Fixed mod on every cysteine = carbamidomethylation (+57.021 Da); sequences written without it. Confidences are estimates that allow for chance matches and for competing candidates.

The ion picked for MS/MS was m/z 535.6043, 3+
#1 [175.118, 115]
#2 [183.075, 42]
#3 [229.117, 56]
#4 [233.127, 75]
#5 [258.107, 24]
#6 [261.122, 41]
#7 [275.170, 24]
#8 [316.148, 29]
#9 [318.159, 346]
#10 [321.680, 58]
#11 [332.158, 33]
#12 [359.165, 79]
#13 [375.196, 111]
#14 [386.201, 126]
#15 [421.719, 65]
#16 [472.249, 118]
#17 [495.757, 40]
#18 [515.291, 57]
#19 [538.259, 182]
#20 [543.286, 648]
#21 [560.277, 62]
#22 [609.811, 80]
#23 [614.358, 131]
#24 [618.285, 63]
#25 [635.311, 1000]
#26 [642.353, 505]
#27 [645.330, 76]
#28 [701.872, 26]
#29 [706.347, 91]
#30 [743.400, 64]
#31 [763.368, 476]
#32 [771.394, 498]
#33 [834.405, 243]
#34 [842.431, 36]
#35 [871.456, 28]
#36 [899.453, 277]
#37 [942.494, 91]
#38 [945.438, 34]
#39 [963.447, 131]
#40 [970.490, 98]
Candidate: RSDLAVEAGAPYAER
Probability: 99%
Precursor mass error: -2.7 ppm
Intensity explained: 93%
Backbone bonds with an ion: 11 of 14
Observed mass: 1603.791 Da
Annotation:
y1: 175.118
y3: 375.196
y4: 538.259
y5: 635.311
y5^2+: 318.159
y6: 706.347
y7: 763.368
y8: 834.405
y9: 963.447
b3: 359.165
b4: 472.249
b5: 543.286
b6: 642.353
b6^2+: 321.680
b7: 771.394
b7^2+: 386.201
b8: 842.431
b8^2+: 421.719
b9: 899.453
b10: 970.490
y4-NH3^2+: 261.122
y5-NH3: 618.285
y9-H2O: 945.438
a5: 515.291
a6: 614.358
a7: 743.400
a9: 871.456
a10: 942.494
int(DL): 229.117
int(EAG): 258.107
int(SDL): 316.148
int(APY): 332.158

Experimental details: This one is from Homo sapiens. MS2 fragmentation method: HCD.